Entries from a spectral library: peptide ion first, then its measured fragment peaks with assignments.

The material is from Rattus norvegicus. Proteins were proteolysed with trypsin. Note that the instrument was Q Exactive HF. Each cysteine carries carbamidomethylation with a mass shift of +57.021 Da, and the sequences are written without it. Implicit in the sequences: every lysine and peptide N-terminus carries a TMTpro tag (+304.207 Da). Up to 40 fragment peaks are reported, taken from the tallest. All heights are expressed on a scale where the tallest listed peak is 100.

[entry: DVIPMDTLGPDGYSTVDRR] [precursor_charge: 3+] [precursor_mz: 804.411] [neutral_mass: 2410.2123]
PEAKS
166.113; 12 "y2²⁺"
175.119; 15 "y1"
313.209; 4 "y2-H2O"
323.225; 5
331.220; 21 "y2"
344.127; 11 "internal PMD"
420.241; 11 "b1"
427.164; 5
445.175; 5 "internal PMDT"
519.310; 21 "b2"
604.399; 4 "a3"
632.394; 62 "b3"
716.369; 5 "y6-NH3"
827.360; 5
860.487; 4 "b5"
935.468; 5 "y8-H2O"
936.456; 7 "y8-NH3"
953.480; 53 "y8"
975.514; 15 "b6"
1051.480; 4 "y9-NH3"
1058.551; 4 "b7-H2O"
1076.562; 9 "b7"
1148.534; 7 "y10-NH3"
1165.559; 9 "y10"
1205.556; 12 "y11-NH3"
1222.581; 14 "y11"
1298.612; 5
1335.667; 5 "y12"
1418.698; 6 "y13-H2O"
1436.713; 40 "y13"
1761.808; 4 "y16-H2O"
1779.832; 19 "y16"
1892.916; 4 "y17"
1991.985; 18 "y18"
2233.065; 8
2236.075; 11
2251.088; 79
2281.086; 6
2393.211; 7
2411.219; 100 "precursor"
Certainty: 99%